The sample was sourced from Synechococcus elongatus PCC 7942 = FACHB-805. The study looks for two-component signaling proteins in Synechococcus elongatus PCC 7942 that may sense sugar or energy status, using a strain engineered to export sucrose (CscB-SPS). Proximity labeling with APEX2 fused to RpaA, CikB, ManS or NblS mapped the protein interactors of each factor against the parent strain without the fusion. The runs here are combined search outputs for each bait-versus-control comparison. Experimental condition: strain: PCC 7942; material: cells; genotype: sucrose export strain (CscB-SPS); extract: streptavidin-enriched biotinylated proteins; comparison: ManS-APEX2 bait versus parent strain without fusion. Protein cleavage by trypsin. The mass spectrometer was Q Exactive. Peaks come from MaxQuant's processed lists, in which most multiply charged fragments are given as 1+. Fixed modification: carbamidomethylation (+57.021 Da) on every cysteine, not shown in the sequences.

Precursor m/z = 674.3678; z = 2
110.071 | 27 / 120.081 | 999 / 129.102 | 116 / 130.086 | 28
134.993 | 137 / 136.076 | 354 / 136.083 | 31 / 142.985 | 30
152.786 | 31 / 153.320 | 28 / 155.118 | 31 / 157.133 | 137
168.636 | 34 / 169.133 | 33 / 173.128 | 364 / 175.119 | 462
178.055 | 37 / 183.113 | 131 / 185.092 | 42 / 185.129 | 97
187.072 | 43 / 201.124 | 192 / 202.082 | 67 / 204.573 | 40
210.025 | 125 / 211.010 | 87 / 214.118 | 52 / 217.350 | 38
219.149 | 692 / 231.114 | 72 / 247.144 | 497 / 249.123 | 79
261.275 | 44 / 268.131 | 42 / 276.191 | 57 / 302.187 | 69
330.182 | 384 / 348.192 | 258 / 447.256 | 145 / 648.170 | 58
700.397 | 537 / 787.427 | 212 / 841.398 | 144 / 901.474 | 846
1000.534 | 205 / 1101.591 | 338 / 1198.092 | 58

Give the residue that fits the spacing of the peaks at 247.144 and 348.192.
Gap 101.048: threonine (T), residue mass 101.048.

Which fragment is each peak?
y1: 175.119
y6: 700.397
y7: 787.427
y8: 901.474
y9: 1000.534
y10: 1101.591
b2: 247.144
b3: 348.192
b4: 447.256
b3-H2O: 330.182
a2: 219.149
int(TV-CO): 173.128
int(TV-H2O): 183.113
int(SP): 185.092
int(TV): 201.124
int(NS): 202.082
int(VN): 214.118
int(FT-H2O): 231.114
int(FT): 249.123
imm F: 120.081

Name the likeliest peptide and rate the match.
VFTVNSPSLLDR
Confidence: 99%